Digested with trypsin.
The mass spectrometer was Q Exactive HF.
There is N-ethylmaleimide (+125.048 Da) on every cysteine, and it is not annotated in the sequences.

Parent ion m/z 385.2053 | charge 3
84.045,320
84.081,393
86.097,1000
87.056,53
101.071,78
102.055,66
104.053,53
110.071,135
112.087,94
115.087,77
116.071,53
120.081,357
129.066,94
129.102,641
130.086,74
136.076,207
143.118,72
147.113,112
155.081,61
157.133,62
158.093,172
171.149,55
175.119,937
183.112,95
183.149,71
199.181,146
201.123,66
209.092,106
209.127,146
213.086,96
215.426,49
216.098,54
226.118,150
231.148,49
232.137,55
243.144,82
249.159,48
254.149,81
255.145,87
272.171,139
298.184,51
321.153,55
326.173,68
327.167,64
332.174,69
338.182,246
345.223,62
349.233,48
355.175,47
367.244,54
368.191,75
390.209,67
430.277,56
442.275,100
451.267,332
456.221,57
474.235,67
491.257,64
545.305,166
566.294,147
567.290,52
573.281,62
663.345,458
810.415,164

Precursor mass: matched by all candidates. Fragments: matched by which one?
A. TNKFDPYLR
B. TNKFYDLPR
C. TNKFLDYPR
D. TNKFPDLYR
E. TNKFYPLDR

Which one? D, TNKFPDLYR.

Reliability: 99%
Assigned peaks:
- immonium K-NH3, 84.081
- immonium L/I, 86.097
- immonium N, 87.056
- immonium R-NH3, 112.087
- immonium F, 120.081
- immonium Y, 136.076
- y1-NH3, 158.093
- y1, 175.119
- int. PD, 213.086
- b2, 216.098
- int. NK, 243.144
- y2-NH3, 321.153
- int. PDL, 326.173
- b3-NH3, 327.167
- y5++, 332.174
- y2, 338.182
- y3, 451.267
- b4-NH3, 474.235
- b4, 491.257
- y4, 566.294
- y5, 663.345
- y6, 810.415